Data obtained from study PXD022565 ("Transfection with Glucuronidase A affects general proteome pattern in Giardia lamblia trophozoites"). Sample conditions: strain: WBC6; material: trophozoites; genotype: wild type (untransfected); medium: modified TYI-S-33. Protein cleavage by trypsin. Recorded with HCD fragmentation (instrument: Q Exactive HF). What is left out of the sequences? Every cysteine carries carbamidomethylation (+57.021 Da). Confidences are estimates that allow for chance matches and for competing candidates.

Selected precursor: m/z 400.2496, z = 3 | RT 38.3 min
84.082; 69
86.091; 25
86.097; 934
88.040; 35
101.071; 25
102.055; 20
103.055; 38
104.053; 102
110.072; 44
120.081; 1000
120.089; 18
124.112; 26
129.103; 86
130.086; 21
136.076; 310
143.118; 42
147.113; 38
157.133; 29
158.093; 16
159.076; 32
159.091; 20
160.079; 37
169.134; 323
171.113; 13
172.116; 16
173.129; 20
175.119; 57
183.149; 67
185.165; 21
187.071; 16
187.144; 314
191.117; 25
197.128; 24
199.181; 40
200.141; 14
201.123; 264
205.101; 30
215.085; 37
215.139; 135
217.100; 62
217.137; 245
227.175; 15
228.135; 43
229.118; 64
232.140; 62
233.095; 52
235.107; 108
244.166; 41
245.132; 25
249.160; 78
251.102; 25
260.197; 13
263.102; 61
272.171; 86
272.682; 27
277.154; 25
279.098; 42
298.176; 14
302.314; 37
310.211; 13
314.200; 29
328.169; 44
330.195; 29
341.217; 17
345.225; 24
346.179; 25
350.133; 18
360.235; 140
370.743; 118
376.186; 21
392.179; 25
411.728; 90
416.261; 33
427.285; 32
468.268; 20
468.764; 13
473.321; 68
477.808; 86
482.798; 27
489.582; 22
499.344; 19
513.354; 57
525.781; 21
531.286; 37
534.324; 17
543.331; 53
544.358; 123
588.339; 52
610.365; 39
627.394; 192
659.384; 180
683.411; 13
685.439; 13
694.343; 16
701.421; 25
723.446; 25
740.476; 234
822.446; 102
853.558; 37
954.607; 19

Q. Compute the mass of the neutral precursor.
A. From (m/z − 1.00728) × 3 we get 1197.727 Da.

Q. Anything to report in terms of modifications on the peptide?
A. No reportable modification.

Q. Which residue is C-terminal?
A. Arginine, R.

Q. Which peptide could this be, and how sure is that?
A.
#1 IMTILNLKPR (prob. 0.99)

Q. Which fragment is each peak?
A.
- 84.08: imm(K-NH3)
- 86.10: imm(L/I)
- 104.05: imm(M)
- 158.09: y1-NH3
- 175.12: y1
- 217.14: a2
- 245.13: b2
- 272.17: y2
- 314.20: y5(2+)
- 328.17: b3-H2O
- 341.22: internal ILN
- 346.18: b3
- 370.74: y6(2+)
- 427.29: y7(2+)
- 477.81: y8(2+)
- 513.35: y4
- 534.32: y9-H2O(2+)
- 543.33: y9(2+)
- 610.37: y5-NH3
- 627.39: y5
- 723.45: y6-NH3
- 740.48: y6
- 853.56: y7
- 954.61: y8

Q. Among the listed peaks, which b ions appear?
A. b2 and b3.

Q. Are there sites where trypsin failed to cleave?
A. None.